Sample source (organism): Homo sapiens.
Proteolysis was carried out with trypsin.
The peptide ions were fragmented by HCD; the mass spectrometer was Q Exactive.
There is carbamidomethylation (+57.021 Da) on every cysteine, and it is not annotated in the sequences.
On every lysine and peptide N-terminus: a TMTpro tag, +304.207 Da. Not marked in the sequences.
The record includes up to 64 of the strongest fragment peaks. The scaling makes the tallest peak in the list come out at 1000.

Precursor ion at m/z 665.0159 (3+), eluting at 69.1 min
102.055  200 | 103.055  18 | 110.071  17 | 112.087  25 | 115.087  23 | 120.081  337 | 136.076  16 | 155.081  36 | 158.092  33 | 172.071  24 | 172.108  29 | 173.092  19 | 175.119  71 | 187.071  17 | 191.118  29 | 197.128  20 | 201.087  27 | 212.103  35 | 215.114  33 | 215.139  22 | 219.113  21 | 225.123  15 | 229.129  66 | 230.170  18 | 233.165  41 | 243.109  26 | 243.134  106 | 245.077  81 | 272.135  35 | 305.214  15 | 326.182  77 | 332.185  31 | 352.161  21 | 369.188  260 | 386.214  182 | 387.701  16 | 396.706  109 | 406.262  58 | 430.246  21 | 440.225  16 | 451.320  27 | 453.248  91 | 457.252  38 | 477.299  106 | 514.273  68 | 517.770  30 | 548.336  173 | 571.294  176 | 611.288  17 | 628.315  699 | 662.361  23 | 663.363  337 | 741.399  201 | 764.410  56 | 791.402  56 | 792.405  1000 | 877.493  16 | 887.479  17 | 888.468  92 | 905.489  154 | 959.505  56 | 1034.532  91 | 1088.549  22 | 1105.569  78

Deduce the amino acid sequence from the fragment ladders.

From precursor m/z 665.0159 and charge 3+, the neutral mass comes to 1992.026 Da.

y series, read from the C-terminus, beginning at water plus a proton (19.018):
y1 175.119: +156.101 = R
y(n) 386.214: +211.095 = maybe N + P; order not shown
y(n) 457.252: +71.038 = A
y(n) 514.273: +57.021 = G
y(n) 571.294: +57.021 = G
y(n) 628.315: +57.021 = G
y(n) 741.399: +113.084 = L/I
y(n) 888.468: +147.069 = F
y(n) 959.505: +71.037 = A
y(n) 1088.549: +129.044 = E
From the last y ion to the intact peptide (MH+): 904.48 = residues not identified by this step

b series, read from the N-terminus, starting from a proton (1.007):
b1 406.262: +405.255 = T with the terminal +304.21
b2 477.299: +71.037 = A
b3 548.336: +71.037 = A
b4 663.363: +115.027 = D
b5 792.405: +129.042 = E
b6 905.489: +113.084 = L/I
b7 1034.532: +129.043 = E
b8 1105.569: +71.037 = A

That gives TAADELEAFLGGGA{211.095}R; these steps do not settle the rest. L stands for leucine or isoleucine, which have the same mass.

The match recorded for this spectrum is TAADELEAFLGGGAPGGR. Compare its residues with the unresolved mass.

211.095 Da is PGG, whose residues add up to 211.096.
The peptide's calculated mass is 1992.024 Da.

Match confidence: 0.99
Fragment matches: 175.12: y1; 386.21: y4; 457.25: y5; 229.13: y5 2+; 514.27: y6; 571.29: y7; 628.32: y8; 741.40: y9; 888.47: y10; 959.51: y11; 1088.55: y12; 406.26: b1; 477.30: b2; 548.34: b3; 663.36: b4; 792.41: b5; 905.49: b6; 1034.53: b7; 1105.57: b8; 158.09: y1-NH3; 215.11: y2-NH3; 272.14: y3-NH3; 369.19: y4-NH3; 440.23: y5-NH3; 611.29: y8-NH3; 887.48: b6-H2O; 764.41: a5; 877.49: a6; 155.08: internal-PG; 172.07: internal-GGG; 173.09: internal-EA-CO; 187.07: internal-AD; 191.12: internal-AF-CO; 201.09: internal-EA; 212.10: internal-PGG; 215.14: internal-EL-CO; 219.11: internal-AF; 225.12: internal-EL-H2O; 243.11: internal-GGGA; 243.13: internal-EL; 245.08: internal-DE; 102.06: E immonium; 112.09: R-NH3 immonium; 120.08: F immonium; 305.21: intact tag